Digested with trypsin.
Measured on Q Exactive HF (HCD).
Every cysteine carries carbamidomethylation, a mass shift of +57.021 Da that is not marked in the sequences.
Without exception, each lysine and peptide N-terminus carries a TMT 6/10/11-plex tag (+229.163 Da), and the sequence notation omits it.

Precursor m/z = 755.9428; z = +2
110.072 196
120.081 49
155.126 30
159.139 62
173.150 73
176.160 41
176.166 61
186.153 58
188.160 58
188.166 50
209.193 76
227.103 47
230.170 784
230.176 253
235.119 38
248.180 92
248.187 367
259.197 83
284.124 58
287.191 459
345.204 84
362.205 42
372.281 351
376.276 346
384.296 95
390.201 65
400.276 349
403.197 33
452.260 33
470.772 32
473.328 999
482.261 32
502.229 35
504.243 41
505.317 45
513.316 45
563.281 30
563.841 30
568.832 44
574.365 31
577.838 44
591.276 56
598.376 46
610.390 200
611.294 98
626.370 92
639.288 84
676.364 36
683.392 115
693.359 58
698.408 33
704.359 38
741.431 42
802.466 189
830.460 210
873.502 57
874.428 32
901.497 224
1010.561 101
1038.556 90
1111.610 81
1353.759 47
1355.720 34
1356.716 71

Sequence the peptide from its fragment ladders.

The precursor's neutral mass is 1509.871 Da, given m/z 755.9428 and charge 2+.

From the C-terminus, the y series, with water plus one proton (19.018) as its origin:
y1 376.276: +357.258 = K(+229.16)
y2 473.328: +97.052 = P
y3 610.390: +137.062 = H
y(n) 1111.610: +501.220 = a gap, left open
From the end of the y ladder to the whole peptide (MH+): 399.27 = tentatively A + V, or G + L/I, after taking off the terminal +229.16, order unknown

b series, N-terminal residue first, counted from a proton (1.007):
b1 287.191: +286.184 = G with the terminal +229.16
b2 400.276: +113.085 = L/I
b4 626.370: +226.094 = tentatively E + P, order unknown
b5 683.392: +57.022 = G
b6 830.460: +147.068 = F
b7 901.497: +71.037 = A
b8 1038.556: +137.059 = H
What remains between the final b ion and the whole peptide (MH+, less water)? 454.31 = tentatively K(+229.16) + P, order unknown

From these steps alone: GL<226.094>GFAHPK. L is written for L/I.

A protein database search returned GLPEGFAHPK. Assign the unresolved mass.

226.094 Da is PE, whose residues add up to 226.095.
Its calculated mass is 1509.871 Da, and the precursor gives 1509.871.

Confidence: 0.99
Interpreted peaks: {"y2": 473.328, "whole tag": 230.170, "b1": 287.191, "a2": 372.281, "b2": 400.276, "y1": 376.276, "b7": 901.497, "b6": 830.460, "y3": 610.390, "imm. H": 110.072, "a6": 802.466, "b5": 683.392, "a8": 1010.561, "b4": 626.370, "b8": 1038.556, "int(PEGFAH)": 639.288, "a1": 259.197, "y8": 1111.610, "int(PEG)": 284.124, "a7": 873.502, "imm. F": 120.081, "int(PE)": 227.103, "a4": 598.376, "int(HP)": 235.119, "int(PEGFA)": 502.229}